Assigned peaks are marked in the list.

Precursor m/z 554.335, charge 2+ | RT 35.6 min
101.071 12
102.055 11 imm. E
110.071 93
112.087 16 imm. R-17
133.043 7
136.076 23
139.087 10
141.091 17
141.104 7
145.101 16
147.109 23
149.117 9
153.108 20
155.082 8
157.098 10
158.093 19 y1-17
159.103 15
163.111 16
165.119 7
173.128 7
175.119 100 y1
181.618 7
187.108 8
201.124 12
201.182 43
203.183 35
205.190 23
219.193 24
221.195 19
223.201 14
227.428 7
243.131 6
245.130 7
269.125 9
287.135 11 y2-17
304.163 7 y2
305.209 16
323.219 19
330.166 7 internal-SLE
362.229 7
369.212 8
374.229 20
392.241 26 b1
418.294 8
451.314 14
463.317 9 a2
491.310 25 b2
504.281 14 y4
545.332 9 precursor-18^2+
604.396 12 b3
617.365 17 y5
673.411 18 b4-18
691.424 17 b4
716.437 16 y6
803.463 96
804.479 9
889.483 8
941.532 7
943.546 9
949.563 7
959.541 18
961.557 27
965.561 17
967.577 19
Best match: (+304.21)-SVLSLER
Assignment confidence: 98%
Not ruled out: none in contention
Modified residues: an iTRAQ 8-plex tag on the N-terminus | Elemental formula: C41[13C]7H86N13[15N]O15 | Share of listed intensity explained: 29% | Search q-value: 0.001 | Neutral mass: 1106.655 Da

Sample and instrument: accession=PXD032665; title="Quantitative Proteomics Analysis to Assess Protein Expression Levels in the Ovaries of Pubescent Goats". Sampled organism(s): Capra hircus. Recorded for this sample: strain: Anhui white goat; material: ovary; itraq mix: prepubertal and pubertal ovaries. The enzyme used for digestion was trypsin. The instrument was Q Exactive HF.